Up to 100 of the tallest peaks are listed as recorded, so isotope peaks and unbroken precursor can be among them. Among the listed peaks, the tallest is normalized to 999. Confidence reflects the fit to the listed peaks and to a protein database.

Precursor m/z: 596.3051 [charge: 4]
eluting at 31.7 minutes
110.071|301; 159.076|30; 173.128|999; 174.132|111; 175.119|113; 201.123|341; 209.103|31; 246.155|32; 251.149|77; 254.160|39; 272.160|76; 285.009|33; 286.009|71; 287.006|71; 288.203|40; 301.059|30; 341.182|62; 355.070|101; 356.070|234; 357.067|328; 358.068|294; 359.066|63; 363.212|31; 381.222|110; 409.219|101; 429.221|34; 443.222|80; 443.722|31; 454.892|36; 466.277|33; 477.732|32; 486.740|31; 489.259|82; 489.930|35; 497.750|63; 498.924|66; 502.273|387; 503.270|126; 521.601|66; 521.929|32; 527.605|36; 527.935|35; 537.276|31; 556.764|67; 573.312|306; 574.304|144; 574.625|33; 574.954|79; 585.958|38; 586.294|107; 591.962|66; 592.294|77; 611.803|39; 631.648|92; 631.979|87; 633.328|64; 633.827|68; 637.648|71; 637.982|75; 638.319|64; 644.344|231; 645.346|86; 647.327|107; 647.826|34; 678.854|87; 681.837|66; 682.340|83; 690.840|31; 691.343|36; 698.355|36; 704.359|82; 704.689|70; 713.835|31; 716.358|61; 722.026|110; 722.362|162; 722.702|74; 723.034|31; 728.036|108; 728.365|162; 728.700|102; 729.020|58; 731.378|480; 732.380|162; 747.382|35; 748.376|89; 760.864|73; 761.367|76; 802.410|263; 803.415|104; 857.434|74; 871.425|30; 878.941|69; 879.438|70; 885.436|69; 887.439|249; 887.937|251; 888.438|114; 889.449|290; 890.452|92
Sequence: SLASLHPRPGEGPGHSASAAGAQAR [99%]
Mods: none | Mass error: -1.5 ppm | Taxon: Homo sapiens | Measured neutral mass: 2381.191 Da
Fragment ions: 110.07 imm. H, 159.08 internal AS, 173.13 a2, 174.13 a2 iso1, 175.12 y1, 201.12 b2, 246.16 y2, 251.15 internal LH, 254.16 internal PR, 272.16 b3, 341.18 b4-H2O, 409.22 internal ASLH, 502.27 y5, 527.61 b16^3, 527.94 b16^3 iso1, 537.28 internal PRPGE, 573.31 y6, 591.96 y19^3, 592.29 y19^3 iso1, 637.65 y20^3, 637.98 y20^3 iso1, 638.32 y20^3 iso2, 644.34 y7, 645.35 y7 iso1, 678.85 b14^2, 704.36 y22^3, 704.69 y22^3 iso1, 728.04 y23^3, 728.37 y23^3 iso1, 728.70 y23^3 iso2, 731.38 y8, 732.38 y8 iso1, 747.38 b15^2, 760.86 y17^2, 761.37 y17^2 iso1, 802.41 y9, 803.42 y9 iso1, 887.44 y19^2, 887.94 y19^2 iso1, 888.44 y19^2 iso2, 889.45 y10, 890.45 y10 iso1

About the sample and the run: Sample organism: Homo sapiens. Fragment ions were generated by HCD.